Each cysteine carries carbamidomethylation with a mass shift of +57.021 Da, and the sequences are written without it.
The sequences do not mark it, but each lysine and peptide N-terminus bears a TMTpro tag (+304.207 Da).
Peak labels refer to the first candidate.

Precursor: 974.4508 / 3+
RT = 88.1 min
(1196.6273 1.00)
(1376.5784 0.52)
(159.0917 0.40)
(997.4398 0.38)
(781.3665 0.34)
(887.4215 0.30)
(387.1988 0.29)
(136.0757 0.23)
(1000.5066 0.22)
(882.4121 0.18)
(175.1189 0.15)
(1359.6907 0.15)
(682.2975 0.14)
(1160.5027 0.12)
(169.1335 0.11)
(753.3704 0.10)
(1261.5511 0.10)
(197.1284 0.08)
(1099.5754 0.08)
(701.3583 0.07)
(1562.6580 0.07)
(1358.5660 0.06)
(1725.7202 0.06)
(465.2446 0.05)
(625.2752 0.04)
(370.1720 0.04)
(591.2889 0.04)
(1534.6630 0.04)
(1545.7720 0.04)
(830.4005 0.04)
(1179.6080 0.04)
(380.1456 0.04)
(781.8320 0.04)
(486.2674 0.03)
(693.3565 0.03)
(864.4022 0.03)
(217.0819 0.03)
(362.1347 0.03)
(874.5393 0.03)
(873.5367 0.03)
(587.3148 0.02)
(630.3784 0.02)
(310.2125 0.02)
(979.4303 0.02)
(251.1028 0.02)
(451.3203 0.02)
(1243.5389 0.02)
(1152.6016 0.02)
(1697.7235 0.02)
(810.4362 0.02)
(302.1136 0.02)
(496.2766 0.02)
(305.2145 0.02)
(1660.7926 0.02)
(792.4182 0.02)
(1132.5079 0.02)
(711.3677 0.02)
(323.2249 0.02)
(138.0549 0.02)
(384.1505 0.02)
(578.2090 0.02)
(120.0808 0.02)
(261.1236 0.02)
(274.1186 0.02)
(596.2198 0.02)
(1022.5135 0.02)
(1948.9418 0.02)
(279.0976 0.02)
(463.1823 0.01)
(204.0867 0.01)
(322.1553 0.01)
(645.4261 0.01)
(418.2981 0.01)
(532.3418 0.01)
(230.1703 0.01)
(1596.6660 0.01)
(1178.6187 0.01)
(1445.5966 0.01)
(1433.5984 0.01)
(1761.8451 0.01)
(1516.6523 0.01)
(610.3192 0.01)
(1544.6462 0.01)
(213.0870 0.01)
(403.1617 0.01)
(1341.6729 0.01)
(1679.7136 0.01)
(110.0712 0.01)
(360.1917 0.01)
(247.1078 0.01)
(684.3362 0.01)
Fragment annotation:
136.0757  imm Y
159.0917  imm W
169.1335  PV-28 internal
175.1189  y1
197.1284  PV internal
213.0870  PD internal
217.0819  TD internal
251.1028  DY-28 internal
261.1236  YP internal
274.1186  DW-28 internal
279.0976  DY internal
302.1136  DW internal
305.2145  intact tag
310.2125  PVL internal
360.1917  YPV internal
362.1347  TDY-18 internal
370.1720  y3-17
380.1456  TDY internal
387.1988  y3
403.1617  TDW internal
465.2446  b1
486.2674  y4
496.2766  PVLGE internal
587.3148  y5
610.3192  PVLGEN internal
625.2752  b2
682.2975  b3
684.3362  y6-17
701.3583  y6
753.3704  a4
781.3665  b4
830.4005  y7
864.4022  b5-18
882.4121  b5
887.4215  y8
979.4303  b6-18
997.4398  b6
1000.5066  y9
1099.5754  y10
1132.5079  a7
1160.5027  b7
1178.6187  y11-18
1179.6080  y11-17
1196.6273  y11
1243.5389  b8-18
1261.5511  b8
1341.6729  y12-18
1358.5660  b9-18
1359.6907  y12
1376.5784  b9
1534.6630  a10
1544.6462  b10-18
1545.7720  y13
1562.6580  b10
1660.7926  y14
1697.7235  a11
1725.7202  b11
1761.8451  y15
Suggested sequence: CCGVTDYTDWYPVLGENTVPDR
Match confidence: 99%
Other candidates: none found
PTMs: only the fixed ones; Chemical formula: C121[13C]7H190N30[15N]2O42S2; Calculated monoisotopic mass: 2920.3332 Da; Bond coverage: 20 of 21; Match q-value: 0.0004; Source protein: Tetraspanin-9 (Tspan9, A6ILZ1); Observed mass: 2920.331 Da; Order taken from the database: P20-D21

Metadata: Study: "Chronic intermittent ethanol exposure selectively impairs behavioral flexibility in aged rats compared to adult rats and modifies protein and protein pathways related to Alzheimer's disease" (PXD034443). Species: Rattus norvegicus. Conditions of this sample: material: hippocampus; time: young adult (8 weeks old at start); tmt mix: ethanol gavage and water gavage rats; fraction: 19. Proteins were subjected to digestion with trypsin. The mass spectrometer was Q Exactive HF.